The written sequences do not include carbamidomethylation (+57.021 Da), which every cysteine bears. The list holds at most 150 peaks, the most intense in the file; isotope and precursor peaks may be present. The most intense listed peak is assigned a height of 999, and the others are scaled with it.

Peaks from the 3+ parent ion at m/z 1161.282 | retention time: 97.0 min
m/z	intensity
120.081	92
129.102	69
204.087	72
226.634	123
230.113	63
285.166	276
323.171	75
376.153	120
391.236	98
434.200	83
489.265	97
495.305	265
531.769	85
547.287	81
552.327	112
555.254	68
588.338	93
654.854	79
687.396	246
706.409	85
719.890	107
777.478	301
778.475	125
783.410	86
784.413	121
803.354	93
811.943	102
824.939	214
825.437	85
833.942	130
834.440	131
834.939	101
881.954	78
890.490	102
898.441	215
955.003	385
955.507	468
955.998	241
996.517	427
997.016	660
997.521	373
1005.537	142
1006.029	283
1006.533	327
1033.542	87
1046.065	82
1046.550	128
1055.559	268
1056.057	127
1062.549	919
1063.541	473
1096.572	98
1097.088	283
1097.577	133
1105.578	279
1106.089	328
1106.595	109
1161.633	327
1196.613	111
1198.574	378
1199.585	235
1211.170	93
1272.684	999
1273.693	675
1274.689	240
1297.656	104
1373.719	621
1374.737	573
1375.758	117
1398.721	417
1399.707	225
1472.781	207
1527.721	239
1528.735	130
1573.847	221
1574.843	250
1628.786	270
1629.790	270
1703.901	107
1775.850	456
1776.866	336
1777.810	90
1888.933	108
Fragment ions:
| m/z | ion |
|---|---|
| 489.27 | y4 |
| 588.34 | y5 |
| 687.40 | y6 |
| 1062.55 | y9 |
| 531.77 | y9++ |
| 1272.68 | y11 |
| 1373.72 | y12 |
| 1472.78 | y13 |
| 1573.85 | y14 |
| 285.17 | b2 |
| 495.31 | b4 |
| 552.33 | b5 |
| 777.48 | b7 |
| 654.85 | b12++ |
| 783.41 | b15++ |
| 833.94 | b16++ |
| 890.49 | b17++ |
| 955.00 | b18++ |
| 1005.54 | b19++ |
| 1105.58 | b21++ |
| 129.10 | y1-H2O |
| 784.41 | y7-H2O |
| 824.94 | b16-H2O++ |
| 881.95 | b17-NH3++ |
| 996.52 | b19-H2O++ |
| 997.02 | b19-NH3++ |
| 1046.07 | b20-H2O++ |
| 1046.55 | b20-NH3++ |
| 1096.57 | b21-H2O++ |
| 1097.09 | b21-NH3++ |
| 230.11 | int(GAT) |
| 376.15 | int(PYD) |
| 120.08 | imm F |
| 778.48 | b7 isotope |
| 825.44 | b16-H2O++ isotope |
| 834.44 | b16++ isotope |
| 834.94 | b16++ 2nd isotope |
| 955.51 | b18++ isotope |
| 997.52 | b19-NH3++ isotope |
| 1106.09 | b21++ isotope |
| 1106.60 | b21++ 2nd isotope |
| 1273.69 | y11 isotope |
| 1274.69 | y11 2nd isotope |
| 1574.84 | y14 isotope |
Possible identities:
#1 RQPLGPKPGFMVEGATLETVTPIPYDVVNDLK	0.99
Theoretical neutral mass: 3480.8327 Da; Matched intensity: 59%; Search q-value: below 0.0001; Organism: Solanum lycopersicum; Residues whose order the peaks leave open: R1-Q2, P3-L4, P6-K7, P8-V12, E13-A15, P22-I23, P24-D26, N29-K32
Likely also present: FGTQIFTETVSNVDFSASPFK (2+), giving y3 391.24, b4 434.20, b5 547.29, y11 1198.57, y15 1628.79, y16 1775.85, y17 1888.93

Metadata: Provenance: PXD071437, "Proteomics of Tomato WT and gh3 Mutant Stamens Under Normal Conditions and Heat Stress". In terms of species, the sample is from Solanum lycopersicum. Recorded for this sample: strain: Micro-Tom; material: stamens from 10 mm floral buds. The digesting enzyme was trypsin. Data were collected on Q Exactive.